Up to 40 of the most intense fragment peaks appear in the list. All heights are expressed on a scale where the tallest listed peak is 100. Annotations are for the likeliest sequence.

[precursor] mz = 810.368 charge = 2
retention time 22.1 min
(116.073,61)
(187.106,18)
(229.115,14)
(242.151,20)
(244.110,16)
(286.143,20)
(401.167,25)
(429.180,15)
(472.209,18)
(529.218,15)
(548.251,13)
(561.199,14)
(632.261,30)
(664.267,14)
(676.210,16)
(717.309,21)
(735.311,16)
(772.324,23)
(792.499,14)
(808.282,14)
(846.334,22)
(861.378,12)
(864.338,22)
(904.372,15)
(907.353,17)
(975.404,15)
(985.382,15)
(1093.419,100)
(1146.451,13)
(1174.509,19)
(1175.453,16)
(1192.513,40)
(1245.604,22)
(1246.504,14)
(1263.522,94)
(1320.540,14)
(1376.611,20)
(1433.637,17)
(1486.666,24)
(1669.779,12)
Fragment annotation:
116.073 y1
187.106 y2
242.151 int. AIG
286.143 b3
401.167 b4
472.209 int. DLDQ
529.218 b5
846.334 b8-H2O
864.338 b8
1093.419 b10
1175.453 b11-NH3
1246.504 b12-NH3
1263.522 b12
1376.611 b13
1433.637 b14
1486.666 b15-H2O
Peptide call: GDLDQDGYNDVAIGAP - confident, 99%
Modifications: none
Formula: C68H102N18O28
Calculated monoisotopic mass: 1618.7111 Da
Intensity explained: 55%
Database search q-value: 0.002
Protein: Integrin alpha-5 (ITGA5, P08648)
Position in protein: 400-415
Taxon: Homo sapiens
Residues whose order the peaks leave open: G1-L3, D6-Y8, N9-D10, V11-A12

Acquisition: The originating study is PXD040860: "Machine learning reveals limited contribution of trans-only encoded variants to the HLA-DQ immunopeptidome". Derived from Homo sapiens. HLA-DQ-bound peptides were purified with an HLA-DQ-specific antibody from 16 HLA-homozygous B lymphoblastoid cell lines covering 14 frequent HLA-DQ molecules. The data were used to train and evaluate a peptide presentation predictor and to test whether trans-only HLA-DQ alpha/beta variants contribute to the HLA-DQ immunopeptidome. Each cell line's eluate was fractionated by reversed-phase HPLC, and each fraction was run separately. Experimental condition: run type: fraction series; material: HLA-homozygous B lymphoblastoid cells; medium: RPMI with 15% fetal bovine serum and sodium pyruvate; extract: HLA-DQ-bound peptides (SPVL3 antibody affinity eluate); fraction: RP-HPLC fraction 21. The peptides were analyzed without enzymatic digestion. Acquisition was done on TripleTOF 5600.